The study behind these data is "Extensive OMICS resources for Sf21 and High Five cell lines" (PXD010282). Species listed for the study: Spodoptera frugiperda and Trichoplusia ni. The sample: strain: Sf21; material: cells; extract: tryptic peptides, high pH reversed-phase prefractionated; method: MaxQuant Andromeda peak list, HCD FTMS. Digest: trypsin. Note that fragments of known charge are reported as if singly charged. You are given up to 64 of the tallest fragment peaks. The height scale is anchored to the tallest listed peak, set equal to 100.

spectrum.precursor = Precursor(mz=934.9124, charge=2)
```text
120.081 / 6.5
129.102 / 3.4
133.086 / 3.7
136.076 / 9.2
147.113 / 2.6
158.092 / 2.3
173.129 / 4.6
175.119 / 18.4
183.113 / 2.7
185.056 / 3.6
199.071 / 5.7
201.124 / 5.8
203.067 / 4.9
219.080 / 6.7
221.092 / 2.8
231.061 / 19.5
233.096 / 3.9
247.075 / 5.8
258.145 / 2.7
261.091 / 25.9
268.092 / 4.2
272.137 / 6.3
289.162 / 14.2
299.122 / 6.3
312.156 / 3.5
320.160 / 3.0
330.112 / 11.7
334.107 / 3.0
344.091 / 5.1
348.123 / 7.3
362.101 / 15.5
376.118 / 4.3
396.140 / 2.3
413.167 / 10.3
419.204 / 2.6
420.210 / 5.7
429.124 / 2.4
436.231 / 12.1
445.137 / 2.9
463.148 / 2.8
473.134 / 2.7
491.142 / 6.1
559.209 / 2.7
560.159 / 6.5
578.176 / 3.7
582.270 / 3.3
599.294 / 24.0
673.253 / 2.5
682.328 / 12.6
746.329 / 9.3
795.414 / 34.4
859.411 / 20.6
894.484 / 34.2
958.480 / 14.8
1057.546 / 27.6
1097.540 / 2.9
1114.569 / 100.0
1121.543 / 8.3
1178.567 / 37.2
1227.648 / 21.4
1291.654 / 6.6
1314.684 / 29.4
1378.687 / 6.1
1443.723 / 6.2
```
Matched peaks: 175.119 [y(1) +R]; 289.162 [y(2) +N]; 436.231 [y(3) +F]; 599.294 [y(4) +Y]; 746.329 [y(5) +M[+15.9949]]; 859.411 [y(6) +L]; 958.480 [y(7) +V]; 1121.543 [y(8) +Y]; 1178.567 [y(9) +G]; 1291.654 [y(10) +L]; 1378.687 [y(11) +S]; 231.061 [b(2) +DD]; 362.101 [b(3) +M]; 491.142 [b(4) +E]; 578.176 [b(5) +S]; 158.092 [y(1)-NH3]; 272.137 [y(2)-NH3]; 419.204 [y(3)-NH3]; 582.270 [y(4)-NH3]; 682.328 [y(5)-CH4SO]; 795.414 [y(6)-CH4SO]; 894.484 [y(7)-CH4SO]; 1057.546 [y(8)-CH4SO]; 1114.569 [y(9)-CH4SO]; 1227.648 [y(10)-CH4SO]; 1314.684 [y(11)-CH4SO]; 1443.723 [y(12)-CH4SO]; 344.091 [b(3)-H2O]; 473.134 [b(4)-H2O]; 673.253 [b(6)-H2O]; 203.067 [a(2)]; 334.107 [a(3)]; 463.148 [a(4)]; 258.145 [internal SLG]; 320.160 [internal GYV]; 330.112 [internal MES-H2O]; 348.123 [internal MES]; 376.118 [internal DME]; 120.081 [Imm-F]; 136.076 [Imm-Y]
Suggested sequence: DDMESLGYVLM[+15.9949]YFNR (confident, 99%)
Mods: oxidation on M11
Elemental formula: C82H121N19O27S2
Theoretical neutral mass: 1867.8121 Da
Share of listed intensity explained: 82%